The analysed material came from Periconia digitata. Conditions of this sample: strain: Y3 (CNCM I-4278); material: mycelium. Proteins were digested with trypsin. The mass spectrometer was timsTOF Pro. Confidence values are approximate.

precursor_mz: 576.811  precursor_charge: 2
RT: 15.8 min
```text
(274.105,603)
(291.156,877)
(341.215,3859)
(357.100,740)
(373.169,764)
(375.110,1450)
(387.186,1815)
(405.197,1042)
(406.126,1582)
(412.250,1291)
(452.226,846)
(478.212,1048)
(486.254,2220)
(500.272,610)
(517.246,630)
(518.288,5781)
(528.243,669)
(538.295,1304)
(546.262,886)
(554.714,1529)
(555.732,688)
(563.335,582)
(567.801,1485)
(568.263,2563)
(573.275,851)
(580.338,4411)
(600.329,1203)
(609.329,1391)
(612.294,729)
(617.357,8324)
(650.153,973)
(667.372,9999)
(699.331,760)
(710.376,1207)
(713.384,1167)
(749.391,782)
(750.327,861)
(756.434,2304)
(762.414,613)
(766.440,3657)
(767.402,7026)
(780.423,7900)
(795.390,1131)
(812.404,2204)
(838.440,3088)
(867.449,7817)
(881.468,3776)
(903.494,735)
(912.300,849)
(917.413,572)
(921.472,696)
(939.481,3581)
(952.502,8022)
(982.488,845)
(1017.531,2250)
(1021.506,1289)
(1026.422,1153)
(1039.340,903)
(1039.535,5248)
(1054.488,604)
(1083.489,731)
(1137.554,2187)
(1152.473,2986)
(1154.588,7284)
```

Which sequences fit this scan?
LSADVSPAAPPK, very high

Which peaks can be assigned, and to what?
341.215 (y3) | 412.250 (y4) | 580.338 (y6) | 667.372 (y7) | 766.440 (y8) | 881.468 (y9) | 952.502 (y10) | 1039.535 (y11) | 387.186 (b4) | 486.254 (b5) | 573.275 (b6) | 812.404 (b9) | 1021.506 (y11-18) | 567.801 (p-18(2+)) | 373.169 (SADV internal)

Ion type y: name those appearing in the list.
y3, y4, y6, y7, y8, y9, y10 and y11.